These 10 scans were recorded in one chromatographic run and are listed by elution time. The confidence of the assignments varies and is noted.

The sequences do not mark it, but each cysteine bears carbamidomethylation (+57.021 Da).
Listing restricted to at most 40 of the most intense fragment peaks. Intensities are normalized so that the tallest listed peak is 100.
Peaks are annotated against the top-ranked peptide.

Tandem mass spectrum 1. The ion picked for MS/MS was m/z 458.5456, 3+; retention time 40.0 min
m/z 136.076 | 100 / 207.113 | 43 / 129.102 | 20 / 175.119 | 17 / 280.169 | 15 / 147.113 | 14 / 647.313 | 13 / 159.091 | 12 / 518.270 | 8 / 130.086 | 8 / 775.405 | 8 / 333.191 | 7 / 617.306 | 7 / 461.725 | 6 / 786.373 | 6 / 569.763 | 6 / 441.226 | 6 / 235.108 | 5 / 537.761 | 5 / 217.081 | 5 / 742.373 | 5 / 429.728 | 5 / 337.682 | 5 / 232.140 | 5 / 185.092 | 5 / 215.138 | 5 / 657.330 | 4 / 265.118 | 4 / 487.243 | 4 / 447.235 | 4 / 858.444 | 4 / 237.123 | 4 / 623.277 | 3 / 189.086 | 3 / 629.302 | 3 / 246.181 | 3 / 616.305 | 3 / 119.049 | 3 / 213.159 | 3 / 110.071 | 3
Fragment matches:
y1	147.11
y2	333.19
y3	447.24
y4	518.27
y5	647.31
y6	775.41
y7 2+	461.73
y9 2+	569.76
b2	235.11
y1-H2O	129.10
y1-NH3	130.09
y5-H2O	629.30
y7-CH4SO	858.44
y7-CH4SO 2+	429.73
y9-CH4SO 2+	537.76
a2	207.11
TD-CO internal	189.09
TD internal	217.08
YT-CO internal	237.12
YT internal	265.12
immonium Y	136.08
immonium W	159.09
Best hit: AYTDM(+15.99)KEANWK isolated at M+1, confident, 99%
Formula: C60H89N15O20S

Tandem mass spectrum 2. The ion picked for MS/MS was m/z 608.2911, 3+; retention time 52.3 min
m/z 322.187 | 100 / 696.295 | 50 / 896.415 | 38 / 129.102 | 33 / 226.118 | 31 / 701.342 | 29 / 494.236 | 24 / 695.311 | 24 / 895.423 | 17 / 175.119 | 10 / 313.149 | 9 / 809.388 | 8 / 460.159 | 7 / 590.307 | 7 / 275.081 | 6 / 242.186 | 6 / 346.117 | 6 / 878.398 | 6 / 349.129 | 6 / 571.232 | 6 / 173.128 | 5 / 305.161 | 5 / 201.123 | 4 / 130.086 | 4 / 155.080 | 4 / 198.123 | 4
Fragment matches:
y1	175.12
y2	322.19
y4	494.24
y6	696.30
y7	809.39
y8	896.42
b2	242.19
b6	701.34
y2-NH3	305.16
y8-H2O	878.40
SL-CO internal	173.13
QP-CO internal	198.12
SL internal	201.12
QP internal	226.12
NC internal	275.08
PQS internal	313.15
CGQ internal	346.12
NCGQ internal	460.16
Best hit: IKNCGQPQSLSN(+0.98)GDFR isolated at M+1, fairly confident, 90%
Formula: C75H120N24O27S

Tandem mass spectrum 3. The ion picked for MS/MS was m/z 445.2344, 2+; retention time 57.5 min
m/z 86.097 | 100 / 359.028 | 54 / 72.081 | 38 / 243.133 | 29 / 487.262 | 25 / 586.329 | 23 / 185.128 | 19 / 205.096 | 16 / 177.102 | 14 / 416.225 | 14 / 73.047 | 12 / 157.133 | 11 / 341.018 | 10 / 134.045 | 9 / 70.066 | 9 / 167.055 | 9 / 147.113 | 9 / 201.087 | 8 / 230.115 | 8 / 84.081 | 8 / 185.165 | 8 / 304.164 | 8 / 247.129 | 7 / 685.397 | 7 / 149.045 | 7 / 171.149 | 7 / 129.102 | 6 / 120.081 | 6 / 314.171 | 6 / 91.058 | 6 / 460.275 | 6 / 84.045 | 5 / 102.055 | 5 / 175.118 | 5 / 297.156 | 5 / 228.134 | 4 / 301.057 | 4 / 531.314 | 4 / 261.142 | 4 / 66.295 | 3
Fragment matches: none
Best hit: no reliable match

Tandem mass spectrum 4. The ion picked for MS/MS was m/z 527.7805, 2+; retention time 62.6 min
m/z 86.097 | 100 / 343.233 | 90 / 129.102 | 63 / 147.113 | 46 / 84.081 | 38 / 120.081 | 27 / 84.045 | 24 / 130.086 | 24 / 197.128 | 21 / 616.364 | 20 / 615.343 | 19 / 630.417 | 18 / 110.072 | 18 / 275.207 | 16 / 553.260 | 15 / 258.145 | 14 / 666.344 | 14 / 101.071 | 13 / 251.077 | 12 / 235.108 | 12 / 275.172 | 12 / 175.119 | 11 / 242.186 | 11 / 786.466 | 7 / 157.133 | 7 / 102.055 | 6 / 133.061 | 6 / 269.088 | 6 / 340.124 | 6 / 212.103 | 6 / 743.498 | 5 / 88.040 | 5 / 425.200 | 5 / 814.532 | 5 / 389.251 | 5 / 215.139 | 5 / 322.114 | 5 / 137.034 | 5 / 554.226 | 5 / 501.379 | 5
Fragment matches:
y1	147.11
y2	275.17
y5	616.36
y7	786.47
b2	269.09
b3	340.12
b5	554.23
y1-H2O	129.10
y1-NH3	130.09
y2-NH3	258.15
b2-H2O	251.08
b3-H2O	322.11
a1	88.04
immonium Q-NH3	84.05
immonium K-NH3	84.08
immonium L/I	86.10
immonium Q	101.07
immonium H	110.07
Best hit: DH(+15.99)AVDLIQK, leaning, 75% / another sequence or form, doubtful, 25%

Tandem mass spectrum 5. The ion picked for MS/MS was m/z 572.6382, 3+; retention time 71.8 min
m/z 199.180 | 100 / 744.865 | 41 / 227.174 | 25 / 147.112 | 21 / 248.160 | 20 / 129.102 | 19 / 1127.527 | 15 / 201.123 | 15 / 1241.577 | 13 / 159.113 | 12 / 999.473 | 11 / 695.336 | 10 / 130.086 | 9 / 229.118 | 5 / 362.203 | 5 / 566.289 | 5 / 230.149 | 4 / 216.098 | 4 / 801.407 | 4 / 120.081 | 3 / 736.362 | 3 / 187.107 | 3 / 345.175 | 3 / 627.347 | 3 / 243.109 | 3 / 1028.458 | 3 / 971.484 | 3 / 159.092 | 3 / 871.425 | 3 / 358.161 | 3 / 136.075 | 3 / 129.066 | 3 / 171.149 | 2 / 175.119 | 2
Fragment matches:
y1	147.11
y2	248.16
y3	362.20
y9 2+	566.29
y11 2+	695.34
y12 2+	744.87
y13 2+	801.41
b2	227.17
y1-H2O	129.10
y1-NH3	130.09
y2-H2O	230.15
y3-NH3	345.18
a2	199.18
VE-CO internal	201.12
NT internal	216.10
VE internal	229.12
QN internal	243.11
VEE internal	358.16
Best hit: LIVEELRENEQNTK isolated at M+1, confident, 99%
Formula: C72H123N21O27
Taxon: Plasmodium berghei

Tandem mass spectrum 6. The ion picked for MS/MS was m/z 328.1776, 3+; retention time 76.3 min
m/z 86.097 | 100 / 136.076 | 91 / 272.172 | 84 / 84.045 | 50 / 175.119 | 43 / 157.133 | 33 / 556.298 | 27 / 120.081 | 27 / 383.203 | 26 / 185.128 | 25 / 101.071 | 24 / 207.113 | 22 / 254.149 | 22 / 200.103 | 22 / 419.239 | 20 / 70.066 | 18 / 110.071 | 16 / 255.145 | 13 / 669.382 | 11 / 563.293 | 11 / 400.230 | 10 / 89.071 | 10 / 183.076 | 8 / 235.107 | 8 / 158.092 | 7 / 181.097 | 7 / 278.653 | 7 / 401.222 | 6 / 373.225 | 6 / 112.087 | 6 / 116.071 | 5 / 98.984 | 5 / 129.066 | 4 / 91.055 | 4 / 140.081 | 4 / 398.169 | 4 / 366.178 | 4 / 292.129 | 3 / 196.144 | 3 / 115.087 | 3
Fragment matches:
y1	175.12
y2	272.17
y3	400.23
y4	563.29
b2	185.13
y1-NH3	158.09
y2-NH3	255.15
y3-NH3	383.20
b3-H2O	254.15
b4-H2O	401.22
a2	157.13
SF-CO internal	207.11
SF internal	235.11
YQ internal	292.13
SFY internal	398.17
immonium P	70.07
immonium Q-NH3	84.05
immonium L/I	86.10
immonium Q	101.07
immonium R-NH3	112.09
immonium F	120.08
immonium Y	136.08
Best hit: ALSFYQPR isolated at M+1, confident, 99%
Formula: C46H68N12O12

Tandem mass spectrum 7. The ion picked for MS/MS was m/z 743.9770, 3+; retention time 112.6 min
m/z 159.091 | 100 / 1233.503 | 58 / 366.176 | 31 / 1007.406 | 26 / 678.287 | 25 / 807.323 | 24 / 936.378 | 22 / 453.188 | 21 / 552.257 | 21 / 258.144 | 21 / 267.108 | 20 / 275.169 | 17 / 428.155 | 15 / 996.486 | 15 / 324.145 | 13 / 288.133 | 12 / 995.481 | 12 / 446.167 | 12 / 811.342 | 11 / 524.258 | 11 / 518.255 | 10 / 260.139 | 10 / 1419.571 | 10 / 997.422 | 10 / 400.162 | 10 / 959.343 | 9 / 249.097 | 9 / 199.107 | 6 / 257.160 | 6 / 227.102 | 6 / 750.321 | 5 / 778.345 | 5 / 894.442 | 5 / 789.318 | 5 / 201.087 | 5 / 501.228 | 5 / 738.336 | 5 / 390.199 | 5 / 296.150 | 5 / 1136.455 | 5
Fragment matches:
y2	275.17
y3	390.20
y4	518.26
y5	678.29
y6	807.32
y7	936.38
y8	1007.41
y9	1136.46
y10	1233.50
y11	1419.57
b3	446.17
b6	811.34
b7	997.42
y2-H2O	257.16
y2-NH3	258.14
y4-NH3	501.23
y6-H2O	789.32
b3-H2O	428.16
PE-CO internal	199.11
EA internal	201.09
PE internal	227.10
EH-H2O internal	249.10
TW-CO internal	260.14
EH internal	267.11
TW internal	288.13
HW-CO internal	296.15
HW internal	324.15
VEH internal	366.18
EHW internal	453.19
WVEH internal	552.26
immonium W	159.09
Best hit: (+43.01)-DTWVEHWPEAEECQDQK, leaning, 80% / another sequence or form, doubtful, 20%

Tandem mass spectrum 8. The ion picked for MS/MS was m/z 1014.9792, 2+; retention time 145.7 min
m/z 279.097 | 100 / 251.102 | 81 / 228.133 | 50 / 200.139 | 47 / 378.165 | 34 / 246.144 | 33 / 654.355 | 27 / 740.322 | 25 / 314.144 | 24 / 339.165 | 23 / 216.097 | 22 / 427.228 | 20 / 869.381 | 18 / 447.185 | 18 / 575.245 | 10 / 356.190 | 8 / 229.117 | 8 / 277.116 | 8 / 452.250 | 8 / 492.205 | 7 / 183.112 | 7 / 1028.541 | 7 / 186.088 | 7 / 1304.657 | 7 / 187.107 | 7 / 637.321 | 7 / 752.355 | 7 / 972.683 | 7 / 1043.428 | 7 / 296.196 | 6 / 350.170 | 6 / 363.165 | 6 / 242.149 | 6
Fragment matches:
y2	246.14
b2	279.10
b3	378.17
b6	740.32
b9	1043.43
y2-H2O	228.13
y2-NH3	229.12
b4-H2O	447.19
b5-H2O	575.25
a2	251.10
a3	350.17
GQ internal	186.09
VS internal	187.11
SQ internal	216.10
QL internal	242.15
FE internal	277.12
GQQ internal	314.14
QLN internal	356.19
SQF internal	363.17
LGQQ internal	427.23
SQFE internal	492.21
Best hit: DYVSQFESSSLGQQLNLN, fairly confident, 90%
Formula: C87H133N23O33

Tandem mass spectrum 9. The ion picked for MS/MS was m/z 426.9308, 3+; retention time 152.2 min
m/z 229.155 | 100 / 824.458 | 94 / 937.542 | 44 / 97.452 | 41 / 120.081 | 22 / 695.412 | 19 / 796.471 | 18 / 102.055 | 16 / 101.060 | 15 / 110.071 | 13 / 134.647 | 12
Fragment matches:
y2	229.16
b6	695.41
b7	824.46
b8	937.54
a7	796.47
immonium E	102.06
Best hit: TLRPLNELLPL, fairly confident, 90%
Formula: C59H103N15O16

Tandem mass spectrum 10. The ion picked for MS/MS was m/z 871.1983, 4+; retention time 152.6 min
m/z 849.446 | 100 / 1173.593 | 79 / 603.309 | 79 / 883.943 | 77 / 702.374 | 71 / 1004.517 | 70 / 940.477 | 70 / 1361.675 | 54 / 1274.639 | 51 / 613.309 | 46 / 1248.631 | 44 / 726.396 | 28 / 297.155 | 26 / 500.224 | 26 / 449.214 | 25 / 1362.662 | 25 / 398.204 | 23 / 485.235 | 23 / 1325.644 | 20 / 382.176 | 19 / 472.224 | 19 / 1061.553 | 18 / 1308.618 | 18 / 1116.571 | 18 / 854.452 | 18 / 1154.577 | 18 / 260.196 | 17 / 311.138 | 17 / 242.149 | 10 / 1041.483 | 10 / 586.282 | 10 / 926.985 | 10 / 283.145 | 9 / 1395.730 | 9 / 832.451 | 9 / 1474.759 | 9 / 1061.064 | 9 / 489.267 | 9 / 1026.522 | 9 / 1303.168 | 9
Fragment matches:
y2	260.20
y4	489.27
y5	603.31
y6	702.37
y7	849.45
y10	1116.57
y11	1173.59
y12	1274.64
y13	1361.68
y14	1474.76
b4	500.22
b5	613.31
b6	726.40
b7	854.45
b15 2+	883.94
b16 2+	940.48
b17 2+	1004.52
b18 2+	1061.06
y5-NH3	586.28
LQ internal	242.15
Best hit: SFQHLLQTLNRPDSELQLSTGN(-17.03)GLFVNNDLK, leaning, 70% / another sequence or form, doubtful, 30%

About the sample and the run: The digestion used trypsin. The instrument was Q Exactive Plus.